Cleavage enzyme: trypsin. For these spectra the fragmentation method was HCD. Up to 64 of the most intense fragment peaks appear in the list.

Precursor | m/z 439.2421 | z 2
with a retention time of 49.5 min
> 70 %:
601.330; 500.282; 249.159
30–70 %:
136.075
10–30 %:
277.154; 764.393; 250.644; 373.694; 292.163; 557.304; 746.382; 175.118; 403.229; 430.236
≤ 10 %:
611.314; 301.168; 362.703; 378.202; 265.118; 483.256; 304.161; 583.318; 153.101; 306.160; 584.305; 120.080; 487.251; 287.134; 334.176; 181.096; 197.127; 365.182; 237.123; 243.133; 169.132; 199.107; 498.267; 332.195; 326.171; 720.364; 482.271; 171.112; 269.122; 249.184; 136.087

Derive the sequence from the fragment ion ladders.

A neutral mass of 876.470 Da follows from the precursor at m/z 439.2421 with charge 2+.

y ions, from the C-terminus, starting at water plus a proton (19.018):
y1 175.118: +156.100 = R
y2 304.161: +129.043 = E
y3 403.229: +99.068 = V
y4 500.282: +97.053 = P
y5 601.330: +101.048 = T
y6 764.393: +163.063 = Y
Subtract the last y ion from the whole peptide (MH+): 113.08 = L/I

Series: b; read from: N-terminus; start: a proton (1.007):
b2 277.154: +276.147 = maybe L/I + Y; order not shown
b3 378.202: +101.048 = T

Result: LYTPVER, 876.471 Da (calculated). The masses do not tell L from I, so that choice is not read from the ladders.

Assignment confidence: 99%
Assigned peaks: 136.08 [imm Y] | 169.13 [PV-CO internal] | 171.11 [TP-CO internal] | 175.12 [y1] | 181.10 [TP-H2O internal] | 197.13 [PV internal] | 199.11 [TP internal] | 237.12 [YT-CO internal] | 249.16 [a2] | 250.64 [y4++] | 265.12 [YT internal] | 277.15 [b2] | 287.13 [y2-NH3] | 292.16 [y5-H2O++] | 301.17 [y5++] | 304.16 [y2] | 326.17 [PVE internal] | 373.69 [y6-H2O++] | 378.20 [b3] | 403.23 [y3] | 430.24 [parent-H2O++] | 482.27 [y4-H2O] | 483.26 [y4-NH3] | 500.28 [y4] | 583.32 [y5-H2O] | 584.31 [y5-NH3] | 601.33 [y5] | 746.38 [y6-H2O] | 764.39 [y6]